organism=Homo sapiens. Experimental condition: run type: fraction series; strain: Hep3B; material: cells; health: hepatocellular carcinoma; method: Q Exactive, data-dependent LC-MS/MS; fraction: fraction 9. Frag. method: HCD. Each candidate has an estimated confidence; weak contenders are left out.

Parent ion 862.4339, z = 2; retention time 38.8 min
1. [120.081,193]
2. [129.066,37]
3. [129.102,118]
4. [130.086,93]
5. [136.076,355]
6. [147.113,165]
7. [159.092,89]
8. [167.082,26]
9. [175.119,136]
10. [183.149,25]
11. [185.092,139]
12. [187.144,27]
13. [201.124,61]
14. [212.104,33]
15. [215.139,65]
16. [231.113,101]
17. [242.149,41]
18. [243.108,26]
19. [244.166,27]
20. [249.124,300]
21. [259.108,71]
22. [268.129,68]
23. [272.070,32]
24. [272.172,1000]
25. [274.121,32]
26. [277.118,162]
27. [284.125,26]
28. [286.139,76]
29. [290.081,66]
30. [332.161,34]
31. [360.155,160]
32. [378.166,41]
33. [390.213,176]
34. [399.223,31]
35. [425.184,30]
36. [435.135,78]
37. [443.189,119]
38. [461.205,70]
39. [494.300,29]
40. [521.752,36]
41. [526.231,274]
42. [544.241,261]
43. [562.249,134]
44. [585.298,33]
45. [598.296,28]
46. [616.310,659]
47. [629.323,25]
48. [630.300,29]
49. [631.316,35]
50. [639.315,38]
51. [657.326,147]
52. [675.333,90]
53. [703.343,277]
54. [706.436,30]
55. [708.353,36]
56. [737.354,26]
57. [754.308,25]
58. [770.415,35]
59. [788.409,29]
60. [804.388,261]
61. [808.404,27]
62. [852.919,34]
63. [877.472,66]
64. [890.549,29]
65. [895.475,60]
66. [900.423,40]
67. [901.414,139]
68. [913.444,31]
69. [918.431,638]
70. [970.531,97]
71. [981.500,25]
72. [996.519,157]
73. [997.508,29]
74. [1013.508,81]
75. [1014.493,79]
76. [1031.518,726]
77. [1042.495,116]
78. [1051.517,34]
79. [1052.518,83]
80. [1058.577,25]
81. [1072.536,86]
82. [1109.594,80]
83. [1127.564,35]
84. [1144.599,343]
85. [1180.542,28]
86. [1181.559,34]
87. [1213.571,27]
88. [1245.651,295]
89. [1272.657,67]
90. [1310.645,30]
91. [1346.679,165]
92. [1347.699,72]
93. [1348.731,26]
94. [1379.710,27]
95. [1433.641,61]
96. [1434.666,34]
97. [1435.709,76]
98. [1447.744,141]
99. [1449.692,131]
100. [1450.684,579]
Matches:
- EFTTTLLNTSPEGWK [0.99]
Error: +3.9 ppm
Cleavages seen: 11 of 14
Taxon: Homo sapiens
Measured neutral mass: 1722.853 Da
Stretches of unproven order: E1-F2, P11-E12, G13-W14
Identified fragments:
- imm(F), 120.081
- y1-18, 129.102
- y1-17, 130.086
- y1, 147.113
- imm(W), 159.092
- int(SP-18), 167.082
- int(SP), 185.092
- int(TL-28), 187.144
- int(TL), 215.139
- a2, 249.124
- b2-18, 259.108
- int(TSP-18), 268.129
- b2, 277.118
- int(PEG), 284.125
- int(TSP), 286.139
- b3-18, 360.155
- b3, 378.166
- y3, 390.213
- b4-18, 461.205
- b5-18, 562.249
- y5-18, 598.296
- y5, 616.310
- b6-18, 675.333
- y6, 703.343
- y7, 804.388
- y8-18, 900.423
- y8-17, 901.414
- y8, 918.431
- y9-18, 1013.508
- y9-17, 1014.493
- y9, 1031.518
- y10-17, 1127.564
- y10, 1144.599
- y11, 1245.651
- y13, 1447.744